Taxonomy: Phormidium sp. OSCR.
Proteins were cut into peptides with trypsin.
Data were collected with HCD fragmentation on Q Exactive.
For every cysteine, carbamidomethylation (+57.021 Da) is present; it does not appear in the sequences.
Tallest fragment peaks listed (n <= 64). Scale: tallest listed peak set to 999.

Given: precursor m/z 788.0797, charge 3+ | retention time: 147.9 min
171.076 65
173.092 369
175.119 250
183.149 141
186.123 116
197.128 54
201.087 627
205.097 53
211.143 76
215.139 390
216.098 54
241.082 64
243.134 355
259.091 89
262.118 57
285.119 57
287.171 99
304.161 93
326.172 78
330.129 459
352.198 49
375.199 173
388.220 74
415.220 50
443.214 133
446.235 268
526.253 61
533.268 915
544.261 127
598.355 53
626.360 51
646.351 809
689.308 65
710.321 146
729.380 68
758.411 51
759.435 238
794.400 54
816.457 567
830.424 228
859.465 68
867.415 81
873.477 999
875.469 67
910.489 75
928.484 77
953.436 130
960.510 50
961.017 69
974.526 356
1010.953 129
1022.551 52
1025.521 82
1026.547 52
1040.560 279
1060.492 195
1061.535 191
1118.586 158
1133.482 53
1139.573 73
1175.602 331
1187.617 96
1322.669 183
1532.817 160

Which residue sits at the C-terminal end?
The residue is arginine (R).

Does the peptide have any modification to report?
No, nothing to report.

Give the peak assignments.
175.119,y1 +R
304.161,y2 +E
375.199,y3 +A
446.235,y4 +A
533.268,y5 +S
646.351,y6 +L
759.435,y7 +L
816.457,y8 +G
873.477,y9 +G
974.526,y10 +T
1118.586,y12 +GS
1175.602,y13 +G
1322.669,y14 +F
1532.817,y16 +PI
960.510,y20++
201.087,b2 +AE
330.129,b3 +E
443.214,b4 +L
544.261,b5 +T
729.380,b7 +GK
830.424,b8 +T
1040.560,b10 +PI
526.253,b5-H2O
1022.551,b10-H2O
173.092,a2
415.220,a4
183.149,int(PI-CO)
186.123,int(GK)
197.128,int(LT-H2O)
205.097,int(FG)
211.143,int(PI)
215.139,int(LT)
216.098,int(TGG)
241.082,int(EE-H2O)
243.134,int(EL)
259.091,int(EE)
262.118,int(FGG)
287.171,int(TGK)
388.220,int(TGKT)
961.017,y20++ iso1

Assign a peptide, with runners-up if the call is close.
AEELTGKTPIFGGSTGGLLSAAER (secure)

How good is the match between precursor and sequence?
Calc. m/z 788.0798, error -0.1 ppm.

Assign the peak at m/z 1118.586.
The peak at m/z 1118.586 is y12: the last 12 residues (GSTGGLLSAAER), charge 1+.

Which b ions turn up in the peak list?
b2, b3, b4, b5, b7, b8 and b10.